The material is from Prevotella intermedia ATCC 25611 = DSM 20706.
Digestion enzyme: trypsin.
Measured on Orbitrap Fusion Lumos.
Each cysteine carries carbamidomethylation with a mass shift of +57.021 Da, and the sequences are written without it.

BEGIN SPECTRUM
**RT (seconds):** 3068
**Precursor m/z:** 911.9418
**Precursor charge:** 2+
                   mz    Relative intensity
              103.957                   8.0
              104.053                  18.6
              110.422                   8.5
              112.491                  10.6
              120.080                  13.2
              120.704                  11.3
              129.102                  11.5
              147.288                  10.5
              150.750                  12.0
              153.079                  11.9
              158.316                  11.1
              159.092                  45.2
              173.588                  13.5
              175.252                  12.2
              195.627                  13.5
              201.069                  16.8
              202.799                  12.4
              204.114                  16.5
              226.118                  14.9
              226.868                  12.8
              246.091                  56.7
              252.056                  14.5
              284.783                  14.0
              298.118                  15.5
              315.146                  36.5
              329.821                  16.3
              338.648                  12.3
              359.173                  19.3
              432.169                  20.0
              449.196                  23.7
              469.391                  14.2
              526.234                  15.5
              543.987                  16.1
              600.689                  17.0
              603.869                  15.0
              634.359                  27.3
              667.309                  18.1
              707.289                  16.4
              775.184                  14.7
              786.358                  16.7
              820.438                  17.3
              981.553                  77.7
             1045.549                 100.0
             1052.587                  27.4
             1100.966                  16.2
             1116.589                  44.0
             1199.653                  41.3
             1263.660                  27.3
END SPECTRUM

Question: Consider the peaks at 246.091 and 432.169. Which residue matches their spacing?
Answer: Delta = 186.078; match: tryptophan (W) (residue mass 186.079).

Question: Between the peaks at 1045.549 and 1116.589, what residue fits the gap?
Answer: Difference 71.040, in line with alanine (A) (residue mass 71.037).

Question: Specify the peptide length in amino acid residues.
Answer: The peptide has 14 residues.

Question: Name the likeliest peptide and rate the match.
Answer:
- MNWQFAPQWNLM[Oxidation]LK [99%]

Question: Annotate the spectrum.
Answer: 104.053: M immonium | 120.080: F immonium | 129.102: y1-H2O | 159.092: W immonium | 246.091: b2 | 432.169: b3 | 634.359: y5 | 707.289: b5 | 786.358: internal-PQWNLM[Oxidation] | 820.438: y6 | 981.553: y8-CH4SO | 1045.549: y8 | 1052.587: y9-CH4SO | 1116.589: y9 | 1199.653: y10-CH4SO | 1263.660: y10

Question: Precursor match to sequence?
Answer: Theoretical m/z = 911.9420, thus error = -0.2 ppm.